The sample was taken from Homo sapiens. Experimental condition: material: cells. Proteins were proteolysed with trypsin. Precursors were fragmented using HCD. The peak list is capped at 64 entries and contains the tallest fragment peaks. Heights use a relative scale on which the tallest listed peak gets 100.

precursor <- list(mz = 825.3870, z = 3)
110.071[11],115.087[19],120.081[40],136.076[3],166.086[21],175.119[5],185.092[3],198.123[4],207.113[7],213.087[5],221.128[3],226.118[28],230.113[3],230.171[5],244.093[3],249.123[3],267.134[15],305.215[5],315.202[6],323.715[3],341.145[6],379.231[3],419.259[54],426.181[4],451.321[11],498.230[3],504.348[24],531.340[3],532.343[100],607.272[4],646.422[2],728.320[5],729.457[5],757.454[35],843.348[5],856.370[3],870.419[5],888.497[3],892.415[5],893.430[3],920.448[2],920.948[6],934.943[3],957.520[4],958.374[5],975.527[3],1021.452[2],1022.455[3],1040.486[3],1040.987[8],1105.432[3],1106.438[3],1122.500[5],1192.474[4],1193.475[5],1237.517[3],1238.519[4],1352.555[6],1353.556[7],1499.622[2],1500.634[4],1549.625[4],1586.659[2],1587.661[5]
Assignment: [TMTpro]-NIPQMSFDDTEREPDQTF, near certain
Modified residues: a TMTpro tag on the N-terminus
Calculated mass: 2473.1392 Da
Precursor mass error: -0.0 ppm
Share of listed intensity explained: 73%
Cleavages seen: 14 of 17
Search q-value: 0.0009
Source protein: PITH domain-containing protein 1 (PITHD1, Q9GZP4)
Species: Homo sapiens
Precursor neutral mass: 2473.139 Da
Order taken from the database: P3-Q4, R12-E13, P14-D15
Labelled peaks:
532.34  b2
419.26  b1
120.08  F immonium
757.45  b4
226.12  int. PQ
504.35  a2
166.09  y1
267.13  y2
1353.56  y11 13C
341.15  int. PDQ
1352.56  y11
213.09  int. PD
729.46  a4
305.22  cleaved tag
1122.50  y9
892.42  y7
1500.63  y12 13C
198.12  int. PQ-CO
1238.52  y10 13C
957.52  b6-H2O
607.27  y5
1237.52  y10
888.50  b5
185.09  int. PD-CO
249.12  y2-H2O
498.23  int. REPD
975.53  b6
1022.46  y8 13C
244.09  int. DQ
230.11  int. QT
1040.49  b15^2
1586.66  y13
1021.45  y8
1499.62  y12